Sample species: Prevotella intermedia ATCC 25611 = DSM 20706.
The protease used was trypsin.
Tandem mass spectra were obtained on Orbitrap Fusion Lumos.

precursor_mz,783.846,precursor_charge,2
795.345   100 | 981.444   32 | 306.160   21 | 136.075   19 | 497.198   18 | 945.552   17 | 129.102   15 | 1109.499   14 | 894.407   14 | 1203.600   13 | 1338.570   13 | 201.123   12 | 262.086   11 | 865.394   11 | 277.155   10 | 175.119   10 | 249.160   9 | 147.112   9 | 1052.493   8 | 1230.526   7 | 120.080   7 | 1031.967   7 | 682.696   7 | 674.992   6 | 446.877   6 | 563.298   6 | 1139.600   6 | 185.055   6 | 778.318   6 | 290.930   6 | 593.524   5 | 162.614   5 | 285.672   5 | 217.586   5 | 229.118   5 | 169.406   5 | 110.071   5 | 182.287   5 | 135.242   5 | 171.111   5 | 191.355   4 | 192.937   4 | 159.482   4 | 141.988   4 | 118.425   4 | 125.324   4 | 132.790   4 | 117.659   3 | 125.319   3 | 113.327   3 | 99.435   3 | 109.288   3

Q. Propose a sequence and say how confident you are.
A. EVDNGASVPYNDMR (confidence 99%)

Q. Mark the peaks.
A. 136.075 (immonium Y) | 175.119 (y1) | 201.123 (a2) | 229.118 (b2) | 306.160 (y2) | 497.198 (b5-18) | 778.318 (y6-17) | 795.345 (y6) | 894.407 (y7) | 981.444 (y8) | 1052.493 (y9) | 1109.499 (y10) | 1338.570 (y12)

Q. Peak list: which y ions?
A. y1, y2, y6, y7, y8, y9, y10 and y12.